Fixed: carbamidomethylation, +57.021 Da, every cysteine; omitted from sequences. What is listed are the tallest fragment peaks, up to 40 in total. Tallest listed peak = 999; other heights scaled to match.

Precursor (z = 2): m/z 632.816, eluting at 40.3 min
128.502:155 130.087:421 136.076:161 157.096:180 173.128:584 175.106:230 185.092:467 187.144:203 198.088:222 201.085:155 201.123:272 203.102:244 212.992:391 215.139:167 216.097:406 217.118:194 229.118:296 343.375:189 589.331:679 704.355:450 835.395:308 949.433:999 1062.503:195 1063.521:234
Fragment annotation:
| m/z | ion |
|---|---|
| 949.43 | y8 |
| 589.33 | y5 |
| 185.09 | b2-H2O |
| 704.36 | y6 |
| 835.40 | y7 |
| 203.10 | b2 |
| 175.11 | a2 |
| 187.14 | TL-CO internal |
| 215.14 | TL internal |
| 201.09 | AE internal |
Top hit: TTLNMDAETLR
Estimated confidence: very strong, 99%
Bond coverage: 5 of 10; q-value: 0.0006; Protein's organism: Acinetobacter junii; Observed mass: 1263.617 Da; Stretches of unproven order: A7-R11

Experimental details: Enzyme: trypsin. Data acquired on Q Exactive HF.